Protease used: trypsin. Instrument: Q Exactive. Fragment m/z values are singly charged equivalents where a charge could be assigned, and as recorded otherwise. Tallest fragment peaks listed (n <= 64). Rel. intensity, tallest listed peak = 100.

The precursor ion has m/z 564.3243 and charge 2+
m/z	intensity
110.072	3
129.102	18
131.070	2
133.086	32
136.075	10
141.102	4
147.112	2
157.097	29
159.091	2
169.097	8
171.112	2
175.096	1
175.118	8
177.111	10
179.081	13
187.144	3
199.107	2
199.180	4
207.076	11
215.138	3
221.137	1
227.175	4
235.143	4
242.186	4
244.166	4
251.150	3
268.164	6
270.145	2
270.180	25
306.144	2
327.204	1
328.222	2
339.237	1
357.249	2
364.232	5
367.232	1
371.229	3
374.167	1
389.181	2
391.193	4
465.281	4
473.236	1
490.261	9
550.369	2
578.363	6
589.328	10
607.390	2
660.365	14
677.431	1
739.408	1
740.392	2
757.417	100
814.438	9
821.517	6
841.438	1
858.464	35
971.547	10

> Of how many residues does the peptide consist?
The peptide has 10 residues.

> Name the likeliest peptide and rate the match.
- GLVPEDKTLR [0.98]

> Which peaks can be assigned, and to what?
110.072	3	?
129.102	18	?
131.070	2	?
133.086	32	?
136.075	10	?
141.102	4	?
147.112	2	?
157.097	29	?
159.091	2	?
169.097	8	?
171.112	2	b2
175.096	1	?
175.118	8	y1
177.111	10	?
179.081	13	?
187.144	3	?
199.107	2	?
199.180	4	?
207.076	11	?
215.138	3	?
221.137	1	?
227.175	4	?
235.143	4	?
242.186	4	a3
244.166	4	?
251.150	3	?
268.164	6	?
270.145	2	?
270.180	25	b3
306.144	2	?
327.204	1	?
328.222	2	?
339.237	1	a4
357.249	2	?
364.232	5	?
367.232	1	b4
371.229	3	?
374.167	1	?
389.181	2	?
391.193	4	?
465.281	4	?
473.236	1	?
490.261	9	?
550.369	2	?
578.363	6	?
589.328	10	?
607.390	2	?
660.365	14	?
677.431	1	?
739.408	1	?
740.392	2	?
757.417	100	?
814.438	9	?
821.517	6	?
841.438	1	y7-NH3
858.464	35	y7
971.547	10	?

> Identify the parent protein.
Ubiquitin domain-containing protein UBFD1 (UBFD1, O14562), residues 131 to 140.

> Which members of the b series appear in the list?
b2, b3 and b4.

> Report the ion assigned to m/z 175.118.
At m/z 175.118 the ion is y1, which denotes the last residue (R), charge 1+.

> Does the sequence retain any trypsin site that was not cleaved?
1 left uncut: after K7.